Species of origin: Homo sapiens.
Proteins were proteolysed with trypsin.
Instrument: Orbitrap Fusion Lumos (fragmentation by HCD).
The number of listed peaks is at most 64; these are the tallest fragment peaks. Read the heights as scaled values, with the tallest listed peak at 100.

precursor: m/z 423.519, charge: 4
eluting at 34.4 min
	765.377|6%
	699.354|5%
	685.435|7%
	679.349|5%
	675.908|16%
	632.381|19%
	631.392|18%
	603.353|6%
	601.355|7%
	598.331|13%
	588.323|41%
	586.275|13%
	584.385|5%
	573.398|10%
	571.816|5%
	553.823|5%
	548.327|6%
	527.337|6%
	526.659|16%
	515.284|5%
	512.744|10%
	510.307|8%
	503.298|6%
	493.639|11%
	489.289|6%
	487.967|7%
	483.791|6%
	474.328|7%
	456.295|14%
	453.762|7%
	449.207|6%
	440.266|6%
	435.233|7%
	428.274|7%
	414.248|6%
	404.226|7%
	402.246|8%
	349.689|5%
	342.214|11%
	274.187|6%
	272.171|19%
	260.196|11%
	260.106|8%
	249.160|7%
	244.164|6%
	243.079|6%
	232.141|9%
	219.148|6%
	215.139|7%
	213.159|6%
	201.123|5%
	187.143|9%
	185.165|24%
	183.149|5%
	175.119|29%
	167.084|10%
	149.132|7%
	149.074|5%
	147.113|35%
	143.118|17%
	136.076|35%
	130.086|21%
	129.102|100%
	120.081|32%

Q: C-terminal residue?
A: Residue: lysine (K).

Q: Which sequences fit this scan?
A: IVKANKLDHVVTIIK [very high]

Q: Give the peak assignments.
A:
m/z 129.102: y1-H2O+
m/z 147.113: y1+
m/z 185.165: a2+
m/z 130.086: y1-NH3+
m/z 631.392: y11-H2O++
m/z 675.908: y12++
m/z 526.659: y14+++
m/z 260.196: y2+
m/z 493.639: y13+++
m/z 573.398: y5+
m/z 187.143: y3++
m/z 510.307: b9++
m/z 474.328: y4+
m/z 440.266: b12+++
m/z 213.159: b2+

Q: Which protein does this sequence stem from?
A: Protein arginine N-methyltransferase 1 (PRMT1, Q99873), residues 129 to 143.

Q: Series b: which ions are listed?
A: b2, b9 and b12.